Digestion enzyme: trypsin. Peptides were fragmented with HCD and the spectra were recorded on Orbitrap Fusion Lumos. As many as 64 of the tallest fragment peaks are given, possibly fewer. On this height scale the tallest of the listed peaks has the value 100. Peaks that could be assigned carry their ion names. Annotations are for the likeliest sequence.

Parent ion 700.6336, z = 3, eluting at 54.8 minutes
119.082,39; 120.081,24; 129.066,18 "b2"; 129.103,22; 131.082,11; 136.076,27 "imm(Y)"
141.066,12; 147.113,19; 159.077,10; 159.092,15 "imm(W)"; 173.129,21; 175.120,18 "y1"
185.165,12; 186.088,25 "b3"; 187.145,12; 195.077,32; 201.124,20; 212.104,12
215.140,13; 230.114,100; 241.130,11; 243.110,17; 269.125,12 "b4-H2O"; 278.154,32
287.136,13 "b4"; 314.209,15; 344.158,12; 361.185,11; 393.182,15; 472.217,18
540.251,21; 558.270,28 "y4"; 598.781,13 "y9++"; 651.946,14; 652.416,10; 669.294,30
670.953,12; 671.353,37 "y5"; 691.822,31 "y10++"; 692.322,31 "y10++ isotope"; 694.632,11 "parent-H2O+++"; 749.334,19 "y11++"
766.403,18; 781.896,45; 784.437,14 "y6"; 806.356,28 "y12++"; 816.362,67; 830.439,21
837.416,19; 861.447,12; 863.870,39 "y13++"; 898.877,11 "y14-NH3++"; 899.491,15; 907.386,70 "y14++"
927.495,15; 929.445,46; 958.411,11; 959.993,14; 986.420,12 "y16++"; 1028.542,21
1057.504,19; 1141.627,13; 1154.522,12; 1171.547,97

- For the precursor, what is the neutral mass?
  2098.879 Da, found by subtracting 1.00728 from the m/z and multiplying the difference by 3.

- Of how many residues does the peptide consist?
  Length: 18 residues.

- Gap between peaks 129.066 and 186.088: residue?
  The difference is 57.022, which corresponds to glycine (G), residue mass 57.021.

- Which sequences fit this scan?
  AGGTSDNDWC(+57.02)DHILGYYR
Probability: 99%
Alternatives: none
Likely interfering peptide: TQNQLFEFDMK/2 at m/z 700.83, with y1 147.11, b2 230.11, y2 278.15, b3 344.16, y3 393.18, b4 472.22, y4 540.25, y5 669.29, y6 816.36, y7 929.45, y8 1057.50, y9 1171.55